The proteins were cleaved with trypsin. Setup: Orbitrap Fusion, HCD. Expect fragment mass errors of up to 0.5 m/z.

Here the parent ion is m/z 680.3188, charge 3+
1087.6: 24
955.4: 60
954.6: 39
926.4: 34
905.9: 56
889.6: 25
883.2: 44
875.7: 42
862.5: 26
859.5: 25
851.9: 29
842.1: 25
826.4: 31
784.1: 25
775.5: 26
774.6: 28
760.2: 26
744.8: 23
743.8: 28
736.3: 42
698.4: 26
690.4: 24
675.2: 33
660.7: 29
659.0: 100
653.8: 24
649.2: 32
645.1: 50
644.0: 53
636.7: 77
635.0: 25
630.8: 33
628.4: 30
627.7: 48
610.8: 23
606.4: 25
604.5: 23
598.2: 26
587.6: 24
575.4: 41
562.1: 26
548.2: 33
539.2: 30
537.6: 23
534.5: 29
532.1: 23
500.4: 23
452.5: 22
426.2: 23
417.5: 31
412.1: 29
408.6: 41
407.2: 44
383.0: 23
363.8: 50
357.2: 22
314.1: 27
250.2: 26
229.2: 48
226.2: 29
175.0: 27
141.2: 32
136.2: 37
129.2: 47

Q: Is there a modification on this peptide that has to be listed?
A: No modification to report.

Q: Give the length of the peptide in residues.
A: A total of 19 residues.

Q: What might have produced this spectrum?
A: MPKDAELWLDGGHNADGGR - secure, 99%

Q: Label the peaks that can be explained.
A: y18 3+ = 636.7 | y10 = 955.4 | y17 2+ = 905.9 | y7 2+ = 363.8 | b2 = 229.2 | y12 2+ = 627.7 | b16 2+ = 875.7 | y18 2+ = 954.6 | y1 = 175.0 | y16 2+ = 842.1 | y17 3+ = 604.5 | b3 = 357.2

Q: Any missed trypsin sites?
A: 1 altogether: after K3.

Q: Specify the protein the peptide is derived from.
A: tetrahydrofolate synthase (BK022_18030, A0A1S1P3F1), residues 307 to 325; it is shared, with other genes numbering 1.

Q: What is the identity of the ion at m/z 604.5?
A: Identity of m/z 604.5: y17 3+ - the last 17 residues (KDAELWLDGGHNADGGR), charge 3+.

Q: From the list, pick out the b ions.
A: b2, b3 and b16.